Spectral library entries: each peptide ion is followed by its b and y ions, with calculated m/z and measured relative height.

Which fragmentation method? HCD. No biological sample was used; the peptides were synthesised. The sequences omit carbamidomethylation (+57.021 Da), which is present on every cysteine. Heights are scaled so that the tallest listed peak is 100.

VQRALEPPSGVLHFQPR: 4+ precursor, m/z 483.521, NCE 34
175.119 13 y1+
192.621 2 b3++
228.134 8 b2+
272.172 20 y2+
284.682 2 b5++
342.682 22 y5++
349.203 7 b6++
379.877 13 y10+++
384.235 10 b3+
397.730 7 b7++
399.224 15 y6++
400.230 16 y3+
412.228 38 y11+++
448.759 3 y7++
455.272 21 b4+
477.269 16 y8++
520.785 35 y9++
547.299 62 y4+
568.357 41 b5+
568.650 3 y15+++
569.312 100 y10++
611.336 9 y16+++
617.838 67 y11++
684.358 54 y5+
697.399 100 b6+
797.442 38 y6+
852.471 6 y15++
896.510 3 y7+
953.532 11 y8+
1040.564 20 y9+
1137.616 11 y10+

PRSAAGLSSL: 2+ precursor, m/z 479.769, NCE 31
132.102 49 y1+
219.134 83 y2+
254.161 6 b2+
270.648 3 b6++
306.166 10 y3+
327.190 7 b7++
341.193 2 b3+
370.706 16 b8++
412.230 7 b4+
414.222 3 b9++
483.267 15 b5+
540.289 83 b6+
653.373 100 b7+
740.405 55 b8+
827.437 27 b9+

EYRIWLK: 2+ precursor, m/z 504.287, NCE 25
147.113 65 y1+
260.197 24 y2+
358.234 1 y5++
374.692 7 b5++
431.235 5 b6++
439.766 61 y6++
446.276 11 y3+
449.214 6 b3+
559.360 2 y4+
562.298 7 b4+
715.461 5 y5+
748.378 53 b5+
861.462 100 b6+

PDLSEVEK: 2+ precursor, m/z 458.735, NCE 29
147.113 20 y1+
213.087 53 b2+
276.155 17 y2+
326.171 12 b3+
375.224 14 y3+
413.203 4 b4+
504.266 7 y4+
542.246 13 b5+
591.298 36 y5+
641.314 6 b6+
704.383 59 y6+
770.357 3 b7+
819.409 100 y7+

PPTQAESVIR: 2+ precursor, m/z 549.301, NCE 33
175.119 22 y1+
195.113 6 b2+
288.203 3 y2+
296.160 6 b3+
387.271 2 y3+
401.725 2 y7++
424.219 6 b4+
452.248 6 y8++
474.303 14 y4+
495.256 4 b5+
500.775 100 y9++
603.346 15 y5+
624.299 5 b6+
674.383 33 y6+
711.331 2 b7+
802.442 31 y7+
810.399 9 b8+
903.489 41 y8+
923.483 7 b9+
1000.542 53 y9+

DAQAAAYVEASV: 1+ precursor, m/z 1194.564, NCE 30
205.118 7 y2+
315.130 32 b3+
386.167 43 b4+
457.204 81 b5+
528.241 100 b6+
691.305 76 b7+
790.373 22 b8+
919.416 20 b9+
990.453 7 b10+

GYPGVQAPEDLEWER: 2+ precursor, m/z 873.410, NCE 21
375.166 1 b4+
474.235 6 b5+
602.293 4 b6+
673.330 8 b7+
763.368 100 y13++
1073.490 14 y8+
1144.527 7 y9+
1272.585 8 y10+

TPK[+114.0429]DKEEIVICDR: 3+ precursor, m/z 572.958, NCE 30
175.119 11 y1+
199.108 6 b2+
282.134 7 y4++
290.146 3 y2+
331.668 5 y5++
342.687 1 b5++
388.210 1 y6++
407.209 6 b6++
441.246 7 b3+
450.177 42 y3+
471.730 23 b7++
528.272 25 b8++
556.273 5 b4+
563.261 100 y4+
577.806 15 b9++
581.300 2 y9++
634.348 2 b10++
638.814 5 y10++
662.329 84 y5+
684.367 3 b5+
759.883 21 y11++
775.413 19 y6+
808.409 20 y12++
813.410 5 b6+
904.456 8 y7+
942.453 15 b7+
1033.498 3 y8+
1055.537 8 b8+
1154.605 3 b9+

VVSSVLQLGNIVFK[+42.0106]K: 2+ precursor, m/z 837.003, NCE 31
147.113 11 y1+
199.144 46 b2+
286.176 14 b3+
317.218 44 y2+
373.208 25 b4+
464.287 68 y3+
472.277 17 b5+
563.355 41 y4+
585.361 7 b6+
601.369 1 y10++
676.439 10 y5+
713.419 6 b7+
790.482 14 y6+
826.503 6 b8+
847.504 100 y7+
960.588 65 y8+
997.568 2 b10+
1088.646 41 y9+
1110.652 6 b11+
1201.730 76 y10+
1300.799 11 y11+
1387.831 9 y12+
1474.863 21 y13+

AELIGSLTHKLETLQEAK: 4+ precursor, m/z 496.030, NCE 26
147.113 3 y1+
201.087 35 b2+
218.150 7 y2+
314.171 7 b3+
347.193 1 y3+
433.242 1 y11+++
475.251 3 y4+
499.947 2 y13+++
518.954 24 y14+++
530.306 3 y9++
556.649 26 y15+++
588.335 5 y5+
594.344 30 y16+++
598.835 5 y10++
637.358 4 y17+++
649.359 12 y11++
689.383 4 y6+
705.901 4 y12++
749.417 7 y13++
777.928 100 y14++
818.425 4 y7+
834.470 16 y15++
931.509 3 y8+
1059.604 2 y9+

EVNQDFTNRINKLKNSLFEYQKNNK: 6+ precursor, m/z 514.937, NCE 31
147.113 20 y1+
229.118 12 b2+
252.150 4 y4++
261.156 14 y2+
316.180 5 y5++
343.161 7 b3+
357.514 5 y8+++
375.199 34 y3+
397.711 57 y6++
462.233 30 y7++
503.294 52 y4+
504.932 5 y12+++
535.767 100 y8++
585.325 23 y14+++
586.247 20 b5+
592.309 9 y9++
623.339 9 y15+++
631.352 36 y5+
635.825 21 y10++
692.846 30 y11++
756.894 23 y12++
794.416 38 y6+
813.436 7 y13++
861.438 5 b21+++
923.458 14 y7+
1070.526 11 y8+

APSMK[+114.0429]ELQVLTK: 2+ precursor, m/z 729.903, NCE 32
147.113 32 y1+
169.097 26 b2+
248.160 59 y2+
256.129 22 b3+
361.245 36 y3+
436.221 6 b7++
460.313 22 y4+
500.250 14 b8++
536.822 15 y8++
549.784 6 b9++
588.372 25 y5+
602.342 21 y9++
629.308 10 b5+
645.858 13 y10++
694.384 100 y11++
701.456 31 y6+
758.350 10 b6+
830.498 45 y7+
1072.636 42 y8+
1098.561 22 b9+
1203.677 18 y9+
1211.645 10 b10+
1290.709 45 y10+

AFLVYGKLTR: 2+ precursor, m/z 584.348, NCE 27
175.119 4 y1+
219.113 52 b2+
276.167 3 y2+
332.197 71 b3+
369.219 11 y6++
389.251 6 y3+
418.753 24 y7++
431.265 18 b4+
475.295 61 y8++
517.346 6 y4+
548.829 18 y9++
574.367 52 y5+
594.329 4 b5+
737.430 100 y6+
836.499 50 y7+
892.529 1 b8+
949.583 26 y8+